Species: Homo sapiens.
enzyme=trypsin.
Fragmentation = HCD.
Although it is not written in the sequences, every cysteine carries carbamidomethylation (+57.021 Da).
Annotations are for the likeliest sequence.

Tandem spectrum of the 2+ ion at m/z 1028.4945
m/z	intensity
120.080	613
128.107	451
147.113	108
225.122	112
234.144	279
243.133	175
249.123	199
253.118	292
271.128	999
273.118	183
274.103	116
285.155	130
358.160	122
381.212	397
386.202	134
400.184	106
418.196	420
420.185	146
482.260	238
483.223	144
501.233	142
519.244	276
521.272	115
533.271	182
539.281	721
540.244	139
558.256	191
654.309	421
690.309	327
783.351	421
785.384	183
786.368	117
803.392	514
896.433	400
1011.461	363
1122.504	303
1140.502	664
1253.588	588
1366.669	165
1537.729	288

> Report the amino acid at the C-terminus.
Lysine (K).

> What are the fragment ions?
120.080 (F immonium) | 128.107 (a1) | 147.113 (y1) | 234.144 (y2) | 243.133 (a2) | 249.123 (int FT) | 253.118 (b2-H2O) | 271.128 (b2) | 273.118 (int TGN) | 274.103 (int DGT) | 285.155 (int GNL) | 358.160 (int IED) | 381.212 (y3) | 386.202 (int TGNL) | 400.184 (b3-H2O) | 418.196 (b3) | 420.185 (int FTGN) | 482.260 (y4) | 501.233 (b4-H2O) | 519.244 (b4) | 521.272 (y5-H2O) | 539.281 (y5) | 558.256 (b5-H2O) | 654.309 (y6) | 690.309 (b6) | 783.351 (y7) | 785.384 (b7-H2O) | 786.368 (b7-NH3) | 803.392 (b7) | 896.433 (y8) | 1011.461 (y9) | 1140.502 (y10) | 1253.588 (y11) | 1366.669 (y12) | 1537.729 (y14)

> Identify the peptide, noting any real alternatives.
[Acetyl]-LDFTGNLIEDIEDGTFSK
Conf.: 0.99